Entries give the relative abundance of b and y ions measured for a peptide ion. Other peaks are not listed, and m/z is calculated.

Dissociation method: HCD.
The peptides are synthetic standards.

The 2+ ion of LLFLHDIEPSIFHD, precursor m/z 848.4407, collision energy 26
227.18   35.9 <b2>
271.10   100.0 <y2>
374.24   60.2 <b3>
418.17   51.4 <y3>
487.33   8.8 <b4>
531.26   6.4 <y4>
539.80   0.9 <b9++>
583.32   4.3 <b10++>
605.28   76.7 <y10++>
618.29   4.0 <y5>
624.39   31.2 <b5>
639.86   2.3 <b11++>
661.82   34.9 <y11++>
713.39   1.8 <b12++>
715.34   73.2 <y6>
735.36   68.7 <y12++>
739.41   32.7 <b6>
781.92   34.8 <b13++>
791.90   14.7 <y13++>
844.38   23.6 <y7>
852.50   30.4 <b7>
957.47   25.0 <y8>
981.54   61.3 <b8>
1072.49   53.5 <y9>
1078.59   1.7 <b9>
1165.63   7.7 <b10>
1209.55   62.4 <y10>
1278.71   17.9 <b11>
1322.64   10.2 <y11>
1425.78   39.4 <b12>
1469.71   6.4 <y12>

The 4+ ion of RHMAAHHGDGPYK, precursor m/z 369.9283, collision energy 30
147.11   33.3 <y1>
147.59   25.4 <b2++>
213.11   7.8 <b3++>
248.63   7.5 <b4++>
294.17   89.9 <b2>
310.18   7.6 <y2>
338.49   10.5 <b9+++>
352.67   5.9 <b6++>
357.49   33.5 <b10+++>
387.18   9.2 <y7++>
425.21   7.9 <b3>
449.71   7.2 <b8++>
455.71   8.3 <y8++>
464.25   26.8 <y4>
496.24   10.0 <b4>
507.23   24.2 <b9++>
526.75   25.6 <y10++>
535.74   100.0 <b10++>
567.28   47.9 <b5>
636.30   33.8 <y6>
704.34   36.9 <b6>
773.36   7.3 <y7>

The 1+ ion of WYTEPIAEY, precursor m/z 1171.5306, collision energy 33
182.08   7.4 <y1>
311.12   6.1 <y2>
350.15   32.7 <b2>
382.16   17.8 <y3>
451.20   20.8 <b3>
495.24   2.3 <y4>
580.24   11.2 <b4>
592.30   100.0 <y5>
677.29   5.0 <b5>
721.34   4.5 <y6>
790.38   3.8 <b6>
861.41   4.9 <b7>
990.46   2.1 <b8>

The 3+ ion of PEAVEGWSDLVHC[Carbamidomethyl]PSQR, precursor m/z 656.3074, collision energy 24
175.12   2.8 <y1>
227.10   62.0 <b2>
298.14   35.9 <b3>
324.15   2.1 <y5++>
392.68   19.3 <y6++>
397.21   25.5 <b4>
442.21   4.2 <y7++>
487.26   19.7 <y4>
498.76   11.0 <y8++>
526.25   13.5 <b5>
583.27   3.3 <b6>
599.79   10.9 <y10++>
647.29   23.1 <y5>
660.81   8.5 <b12++>
692.82   12.1 <y11++>
721.34   51.3 <y12++>
740.83   6.5 <b13++>
784.35   19.4 <y6>
785.86   68.3 <y13++>
835.39   34.8 <y14++>
870.91   100.0 <y15++>
883.42   7.3 <y7>
935.43   29.4 <y16++>
971.41   6.3 <b9>
1084.49   5.1 <b10>
1183.56   3.1 <b11>

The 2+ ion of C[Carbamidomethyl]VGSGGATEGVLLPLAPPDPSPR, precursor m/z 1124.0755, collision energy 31
175.12   2.4 <y1>
260.11   4.5 <b2>
272.17   3.0 <y2>
317.13   4.8 <b3>
404.16   1.0 <b4>
456.26   100.0 <y4>
518.20   2.4 <b6>
589.24   3.3 <b7>
668.34   2.0 <y6>
690.29   2.0 <b8>
765.39   62.7 <y7>
819.33   1.6 <b9>
836.43   9.2 <y8>
876.35   3.1 <b10>
949.51   2.6 <y9>
975.42   3.7 <b11>
1046.56   66.8 <y10>
1088.50   5.5 <b12>
1159.65   14.4 <y11>
1201.59   4.5 <b13>
1272.73   15.0 <y12>
1371.80   2.2 <y13>
1428.82   9.5 <y14>
1557.86   3.2 <y15>
1658.91   3.0 <y16>
1729.95   1.1 <y17>
1843.99   1.4 <y19>
1988.04   1.0 <y21>

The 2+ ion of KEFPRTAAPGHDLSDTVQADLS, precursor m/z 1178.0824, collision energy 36
110.07   34.5 <imm. H>
219.13   6.3 <y2>
258.14   4.6 <b2>
405.21   14.3 <b3>
533.26   4.2 <y5>
596.81   15.8 <b11++>
654.33   100.0 <b12++>
658.37   5.1 <b5>
710.87   29.5 <b13++>
754.39   18.2 <b14++>
811.90   51.9 <b15++>
830.45   16.4 <b7>
862.42   26.3 <b16++>
901.49   77.6 <b8>
911.96   18.5 <b17++>
975.98   9.3 <y19++>
975.99   9.3 <b18++>
998.54   5.0 <b9>
1055.56   30.5 <b10>
1069.02   7.3 <b20++>